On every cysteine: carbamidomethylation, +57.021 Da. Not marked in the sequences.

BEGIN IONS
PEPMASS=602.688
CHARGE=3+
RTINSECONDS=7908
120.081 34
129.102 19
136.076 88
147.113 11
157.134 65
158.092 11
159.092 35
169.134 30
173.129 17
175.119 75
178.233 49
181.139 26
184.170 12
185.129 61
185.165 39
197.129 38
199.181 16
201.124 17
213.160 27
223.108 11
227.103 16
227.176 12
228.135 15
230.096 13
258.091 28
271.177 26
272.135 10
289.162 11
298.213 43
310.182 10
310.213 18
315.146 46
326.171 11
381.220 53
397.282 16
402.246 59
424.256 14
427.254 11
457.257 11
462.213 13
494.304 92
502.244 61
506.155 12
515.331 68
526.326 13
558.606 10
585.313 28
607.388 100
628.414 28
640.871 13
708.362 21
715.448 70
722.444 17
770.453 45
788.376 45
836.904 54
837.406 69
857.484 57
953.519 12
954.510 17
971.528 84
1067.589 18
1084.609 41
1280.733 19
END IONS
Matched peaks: y5+ = 607.388; y4+ = 494.304; Y immonium = 136.076; y8+ = 971.528; a2+ = 157.134; b2+ = 185.129; y7+ = 857.484; y3+ = 381.220; y6+ = 770.453; b3+ = 298.213; y9+ = 1084.609; internal-LV-CO = 185.165; internal-PV = 197.129; internal-PV-CO = 169.134; internal-LV = 213.160; y1+ = 181.139; y11+ = 1280.733; internal-PVI = 310.213; y9-NH3+ = 1067.589; b7+ = 722.444; y8-NH3+ = 954.510; b4+ = 397.282; internal-LL-CO = 199.181; internal-EP = 227.103; internal-IN = 228.135; internal-PVIN = 424.256; b5+ = 526.326; y11++ = 640.871; internal-LL = 227.176; y8-H2O+ = 953.519; internal-VEP = 326.171; internal-LLAE = 427.254; y2+ = 310.182
Proposed peptides:
1. ALLVEPVINSYLLAER(+6) [99%]
Modified residues: a heavy SILAC label on R16
Theoretical neutral mass: 1805.0394 Da
Share of listed intensity explained: 54%
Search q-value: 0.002
Source protein: Protein-glutamine gamma-glutamyltransferase 2 (TGM2, P21980)
Protein positions: 565-580
Species: Homo sapiens
Precursor neutral mass: 1805.042 Da
Residues whose order the peaks leave open: A1-L2, P6-V7

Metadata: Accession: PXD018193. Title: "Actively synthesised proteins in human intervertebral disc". Sample from Homo sapiens. Conditions of this sample: material: nucleus pulposus; clinical group: adolescent idiopathic scoliosis (young, non-degenerated); treatment: ex vivo explant culture with heavy arginine and lysine in hypoxia (1% oxygen); time: 7 days; medium: arginine- and lysine-free alpha-MEM with 10% dialysed FBS, Arg6 and Lys4. The enzyme used for digestion was trypsin. The instrument in this experiment was Orbitrap Fusion Lumos; ions were fragmented by HCD.